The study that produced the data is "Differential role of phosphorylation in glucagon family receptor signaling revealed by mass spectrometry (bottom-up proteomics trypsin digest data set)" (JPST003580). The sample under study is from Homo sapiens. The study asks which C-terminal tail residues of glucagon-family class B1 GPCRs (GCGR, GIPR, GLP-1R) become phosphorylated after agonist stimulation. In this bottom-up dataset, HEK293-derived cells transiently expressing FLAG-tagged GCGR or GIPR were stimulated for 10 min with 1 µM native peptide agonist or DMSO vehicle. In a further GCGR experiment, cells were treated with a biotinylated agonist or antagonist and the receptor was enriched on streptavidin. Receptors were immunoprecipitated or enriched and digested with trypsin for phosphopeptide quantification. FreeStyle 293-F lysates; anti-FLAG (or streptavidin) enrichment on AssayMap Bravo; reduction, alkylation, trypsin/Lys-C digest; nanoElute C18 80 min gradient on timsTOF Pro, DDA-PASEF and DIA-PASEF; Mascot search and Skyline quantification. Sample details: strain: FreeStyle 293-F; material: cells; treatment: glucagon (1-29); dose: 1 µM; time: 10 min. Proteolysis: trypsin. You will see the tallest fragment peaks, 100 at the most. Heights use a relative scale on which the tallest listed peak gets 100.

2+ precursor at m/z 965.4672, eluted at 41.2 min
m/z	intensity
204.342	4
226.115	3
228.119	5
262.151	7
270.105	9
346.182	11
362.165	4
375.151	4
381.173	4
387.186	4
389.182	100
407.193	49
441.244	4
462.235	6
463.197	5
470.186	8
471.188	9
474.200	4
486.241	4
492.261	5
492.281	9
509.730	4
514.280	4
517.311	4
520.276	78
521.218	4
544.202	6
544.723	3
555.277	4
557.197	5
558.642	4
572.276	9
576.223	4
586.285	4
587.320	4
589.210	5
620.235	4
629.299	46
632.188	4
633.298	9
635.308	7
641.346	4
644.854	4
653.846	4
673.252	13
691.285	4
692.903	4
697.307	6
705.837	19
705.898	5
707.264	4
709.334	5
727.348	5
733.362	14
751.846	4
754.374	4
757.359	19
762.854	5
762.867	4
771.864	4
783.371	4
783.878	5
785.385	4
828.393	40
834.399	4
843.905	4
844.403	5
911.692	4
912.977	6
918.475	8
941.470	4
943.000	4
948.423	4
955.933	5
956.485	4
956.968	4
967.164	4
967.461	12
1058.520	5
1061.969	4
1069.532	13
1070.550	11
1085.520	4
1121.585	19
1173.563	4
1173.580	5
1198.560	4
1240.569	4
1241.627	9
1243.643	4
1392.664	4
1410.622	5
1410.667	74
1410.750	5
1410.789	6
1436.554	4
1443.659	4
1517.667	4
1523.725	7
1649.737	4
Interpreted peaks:
m/z 346.182: y3+ +NGR
m/z 572.276: y5+ +PE
m/z 629.299: y6+ +G
m/z 757.359: y7+ +Q
m/z 828.393: y8+ +A
m/z 941.470: y9+ +I
m/z 1069.532: y10+ +Q
m/z 1198.560: y11+ +E
m/z 1410.667: y13+ +PD
m/z 705.837: y13++
m/z 1523.725: y14+ +I
m/z 843.905: y15++ +Y
m/z 407.193: b3+ +[+57.0215]-VSY
m/z 520.276: b4+ +I
m/z 1173.580: b10+
m/z 462.235: y9-H2O++
m/z 1392.664: y13-H2O+
m/z 697.307: y13-NH3++
m/z 226.115: b2-H2O+
m/z 389.182: b3-H2O+
m/z 1085.520: b9-NH3+
m/z 492.281: a4+
m/z 956.968: precursor-NH3++
m/z 441.244: int. QIAQ
m/z 470.186: int. PDEQ
m/z 844.403: y15++ M+1
Top candidate: [+57.0215]-VSYIPDEQIAQGPENGR (favoured)